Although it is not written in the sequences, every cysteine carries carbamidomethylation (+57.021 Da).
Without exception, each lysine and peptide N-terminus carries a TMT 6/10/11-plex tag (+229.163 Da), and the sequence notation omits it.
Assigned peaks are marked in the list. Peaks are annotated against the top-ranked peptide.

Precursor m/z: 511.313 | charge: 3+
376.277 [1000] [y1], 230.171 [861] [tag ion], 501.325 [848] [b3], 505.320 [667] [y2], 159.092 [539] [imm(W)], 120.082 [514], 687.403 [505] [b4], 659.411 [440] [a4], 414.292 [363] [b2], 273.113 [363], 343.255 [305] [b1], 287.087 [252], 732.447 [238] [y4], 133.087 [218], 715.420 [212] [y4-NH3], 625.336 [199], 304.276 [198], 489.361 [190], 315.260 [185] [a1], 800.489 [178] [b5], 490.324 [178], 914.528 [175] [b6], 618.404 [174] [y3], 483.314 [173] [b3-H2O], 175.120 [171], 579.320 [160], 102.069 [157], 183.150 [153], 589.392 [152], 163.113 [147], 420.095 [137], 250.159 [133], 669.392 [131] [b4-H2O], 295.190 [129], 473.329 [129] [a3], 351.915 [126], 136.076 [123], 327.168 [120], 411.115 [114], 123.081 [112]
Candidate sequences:
1. LASWLNLEK (99%)
Modifications: only the fixed ones
Calculated monoisotopic mass: 1530.9176 Da
Matched intensity: 64%
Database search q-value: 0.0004
Protein: 30S ribosomal protein S1 (rpsA, Q0KDH6)
Position in protein: 97-105
Species: Cupriavidus necator
Neutral mass: 1530.917 Da
Residues the ladder does not order: none

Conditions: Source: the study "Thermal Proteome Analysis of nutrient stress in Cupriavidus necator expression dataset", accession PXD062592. Species of origin: Cupriavidus necator H16. Sample details: strain: H16; material: cells. Enzyme: trypsin. What were the spectra measured on? Q Exactive. Fragment m/z values are singly charged equivalents where a charge could be assigned, and as recorded otherwise.